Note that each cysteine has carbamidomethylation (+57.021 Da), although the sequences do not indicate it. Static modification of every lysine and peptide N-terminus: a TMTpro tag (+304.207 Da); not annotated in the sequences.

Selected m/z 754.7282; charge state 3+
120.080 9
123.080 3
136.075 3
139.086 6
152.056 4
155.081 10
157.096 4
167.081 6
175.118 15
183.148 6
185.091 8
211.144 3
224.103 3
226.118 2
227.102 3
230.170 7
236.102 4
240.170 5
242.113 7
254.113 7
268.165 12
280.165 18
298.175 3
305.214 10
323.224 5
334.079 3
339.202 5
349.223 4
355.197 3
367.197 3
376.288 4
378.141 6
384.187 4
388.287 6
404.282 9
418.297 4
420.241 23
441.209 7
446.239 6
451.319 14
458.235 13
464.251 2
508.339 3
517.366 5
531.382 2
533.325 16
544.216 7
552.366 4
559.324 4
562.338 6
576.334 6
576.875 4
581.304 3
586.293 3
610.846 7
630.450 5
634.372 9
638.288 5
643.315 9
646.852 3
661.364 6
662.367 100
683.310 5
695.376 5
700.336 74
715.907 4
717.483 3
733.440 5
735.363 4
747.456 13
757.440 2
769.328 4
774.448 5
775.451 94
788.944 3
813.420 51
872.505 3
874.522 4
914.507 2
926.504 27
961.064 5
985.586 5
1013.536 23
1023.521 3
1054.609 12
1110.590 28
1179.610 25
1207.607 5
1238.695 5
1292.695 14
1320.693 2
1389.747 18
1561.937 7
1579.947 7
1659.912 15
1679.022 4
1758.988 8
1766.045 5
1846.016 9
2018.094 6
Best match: DLELPLS(ph)PSLLGGQGPER
Confidence: almost certain, 99%
Could also be: none
Mods: phosphorylation on S7
Formula: C90[13C]7H162N23[15N]2O34P
Calculated mass: 2261.1629 Da
Intensity explained: 68%
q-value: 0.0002
Order not fixed by the main ion series: G15-E17
Explained peaks: {"b(3)": 662.367, "b(4)": 775.451, "y(7)": 700.336, "y(8)": 813.420, "y(11)": 1110.590, "y(9)": 926.504, "y(12)-H3PO4": 1179.610, "y(10)": 1013.536, "b(1)": 420.241, "internal-PSL-H2O": 280.165, "y(14)-H3PO4": 1389.747, "b(2)": 533.325, "y(1)": 175.118, "y(13)-H3PO4": 1292.695, "y(4)": 458.235, "a(4)": 747.456, "b(7)-H3PO4": 1054.609, "internal-GP": 155.081, "whole tag": 305.214, "a(3)": 634.372, "y(6)": 643.315, "internal-PS": 185.091, "y(4)-NH3": 441.209, "internal-PLS(ph)": 378.141, "internal-PS-H2O": 167.081, "internal-LP-CO": 183.148, "b(9)-H3PO4": 1238.695, "b(6)": 985.586, "y(14)-H3PO4 2+": 695.376, "y(7)-NH3": 683.310, "y(14)-H2O 2+": 735.363, "internal-PS-CO": 157.096, "y(3)-NH3": 384.187, "internal-PSL": 298.175, "internal-LP": 211.144, "y(13)-H3PO4 2+": 646.852, "y(5)": 586.293, "b(5)": 872.505, "internal-PE": 227.102, "b(4)-H2O": 757.440}

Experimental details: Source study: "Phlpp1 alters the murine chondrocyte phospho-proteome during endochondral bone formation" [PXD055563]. The sample was prepared from Mus musculus. Experimental condition: material: chondrocytes; extract: phosphopeptide enriched (Fe-NTA); fraction: 09. Digestion: trypsin. These spectra were measured on Orbitrap Fusion Lumos.